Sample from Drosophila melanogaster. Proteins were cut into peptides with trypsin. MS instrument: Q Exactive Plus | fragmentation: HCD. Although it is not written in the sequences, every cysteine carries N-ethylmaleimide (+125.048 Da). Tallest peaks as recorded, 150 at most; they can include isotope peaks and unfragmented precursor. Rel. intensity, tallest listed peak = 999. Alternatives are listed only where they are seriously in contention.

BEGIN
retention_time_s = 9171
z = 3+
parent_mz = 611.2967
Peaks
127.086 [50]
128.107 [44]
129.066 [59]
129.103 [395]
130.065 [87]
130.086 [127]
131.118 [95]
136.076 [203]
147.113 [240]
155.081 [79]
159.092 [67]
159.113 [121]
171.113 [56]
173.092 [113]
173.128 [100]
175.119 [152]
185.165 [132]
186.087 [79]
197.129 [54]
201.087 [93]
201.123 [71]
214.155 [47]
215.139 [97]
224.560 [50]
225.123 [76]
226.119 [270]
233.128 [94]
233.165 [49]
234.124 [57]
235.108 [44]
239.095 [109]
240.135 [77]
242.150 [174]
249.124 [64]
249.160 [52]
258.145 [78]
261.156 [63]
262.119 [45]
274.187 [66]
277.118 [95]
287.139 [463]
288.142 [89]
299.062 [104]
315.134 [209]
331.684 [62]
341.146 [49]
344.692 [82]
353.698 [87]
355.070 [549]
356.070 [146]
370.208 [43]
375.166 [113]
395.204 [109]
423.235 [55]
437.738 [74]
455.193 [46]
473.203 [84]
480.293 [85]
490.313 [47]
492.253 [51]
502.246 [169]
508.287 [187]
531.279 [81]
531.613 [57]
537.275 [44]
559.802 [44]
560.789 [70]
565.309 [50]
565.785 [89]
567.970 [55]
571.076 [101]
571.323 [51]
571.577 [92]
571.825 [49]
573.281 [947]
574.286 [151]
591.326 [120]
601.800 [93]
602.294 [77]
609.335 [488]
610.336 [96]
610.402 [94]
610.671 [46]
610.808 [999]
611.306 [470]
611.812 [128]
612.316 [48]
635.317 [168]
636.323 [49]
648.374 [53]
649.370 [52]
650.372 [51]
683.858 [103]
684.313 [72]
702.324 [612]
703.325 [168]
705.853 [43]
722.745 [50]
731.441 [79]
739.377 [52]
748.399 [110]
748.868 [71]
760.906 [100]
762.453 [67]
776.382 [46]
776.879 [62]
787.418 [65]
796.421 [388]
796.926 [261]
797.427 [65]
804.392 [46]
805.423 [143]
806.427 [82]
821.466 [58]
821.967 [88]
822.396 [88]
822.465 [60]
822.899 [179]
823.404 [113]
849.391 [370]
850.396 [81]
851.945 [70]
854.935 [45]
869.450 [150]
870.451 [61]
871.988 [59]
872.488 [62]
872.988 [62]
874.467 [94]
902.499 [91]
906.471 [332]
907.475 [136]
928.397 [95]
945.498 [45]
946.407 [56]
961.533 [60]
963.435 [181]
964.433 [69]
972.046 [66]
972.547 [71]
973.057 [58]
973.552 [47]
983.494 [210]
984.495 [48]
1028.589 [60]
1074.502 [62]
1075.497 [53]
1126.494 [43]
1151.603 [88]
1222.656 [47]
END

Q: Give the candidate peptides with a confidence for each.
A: {"SVAHITPYNFEACVR": 0.99}

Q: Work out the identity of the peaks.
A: 136.076 (imm(Y)); 159.113 (a2); 175.119 (y1); 240.135 (b3-H2O); 258.145 (b3); 274.187 (y2); 344.692 (b7-H2O(2+)); 353.698 (b7(2+)); 375.166 (int. PYN); 395.204 (b4); 423.235 (int. AHIT); 480.293 (a5); 492.253 (b9(2+)); 502.246 (y3); 508.287 (b5); 565.785 (b10(2+)); 573.281 (y4); 574.286 (y4+i); 591.326 (b6-H2O); 609.335 (b6); 610.336 (b6+i); 684.313 (y5-H2O); 702.324 (y5); 703.325 (y5+i); 849.391 (y6); 850.396 (y6+i); 869.450 (b8); 870.451 (b8+i); 946.407 (y7-NH3); 963.435 (y7); 964.433 (y7+i); 983.494 (b9); 984.495 (b9+i); 1126.494 (y8)

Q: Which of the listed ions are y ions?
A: y1, y2, y3, y4, y5, y6, y7 and y8.

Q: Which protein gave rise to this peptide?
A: Golgi-specific brefeldin A-resistance guanine nucleotide exchange factor 1 (garz, A1Z8W8), residues 1354 to 1368.